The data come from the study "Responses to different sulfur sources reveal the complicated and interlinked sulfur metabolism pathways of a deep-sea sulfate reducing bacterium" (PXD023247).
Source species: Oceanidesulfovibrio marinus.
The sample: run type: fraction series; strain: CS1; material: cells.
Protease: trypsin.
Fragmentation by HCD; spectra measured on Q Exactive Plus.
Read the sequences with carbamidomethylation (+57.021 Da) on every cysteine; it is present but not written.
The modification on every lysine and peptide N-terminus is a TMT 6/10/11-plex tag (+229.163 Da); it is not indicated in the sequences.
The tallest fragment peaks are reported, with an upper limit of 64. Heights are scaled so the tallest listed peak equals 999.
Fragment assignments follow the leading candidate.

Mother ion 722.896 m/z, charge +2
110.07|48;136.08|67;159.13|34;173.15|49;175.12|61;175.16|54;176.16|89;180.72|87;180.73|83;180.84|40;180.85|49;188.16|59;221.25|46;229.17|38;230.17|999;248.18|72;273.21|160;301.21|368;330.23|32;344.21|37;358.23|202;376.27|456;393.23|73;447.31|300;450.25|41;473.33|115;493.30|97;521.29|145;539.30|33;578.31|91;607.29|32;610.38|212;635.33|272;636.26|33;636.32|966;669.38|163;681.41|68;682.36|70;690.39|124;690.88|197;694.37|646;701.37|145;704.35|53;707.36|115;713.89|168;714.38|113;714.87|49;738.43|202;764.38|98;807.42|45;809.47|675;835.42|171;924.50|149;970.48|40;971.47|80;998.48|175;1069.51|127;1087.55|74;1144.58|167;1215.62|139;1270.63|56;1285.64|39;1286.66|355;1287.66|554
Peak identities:
ion	m/z
y1	376.27
y2	447.31
y3	610.38
y4	681.41
y5	738.43
y6	809.47
y7	924.50
y9	1144.58
b1	301.21
b2	358.23
b3	521.29
b4	636.32
b5	707.36
b6	764.38
b7	835.42
b8	998.48
b9	1069.51
a1	273.21
a2	330.23
a3	493.30
a7	807.42
a8	970.48
parent-18(2+)	713.89
parent-17(2+)	714.38
imm. Y	136.08
cleaved tag	230.17
Assignment: AGYDAGAYAK (prob. 0.99)
Calculated mass: 1443.7764 Da | Share of listed intensity explained: 60% | Precursor neutral mass: 1443.777 Da | Order not fixed by the main ion series: none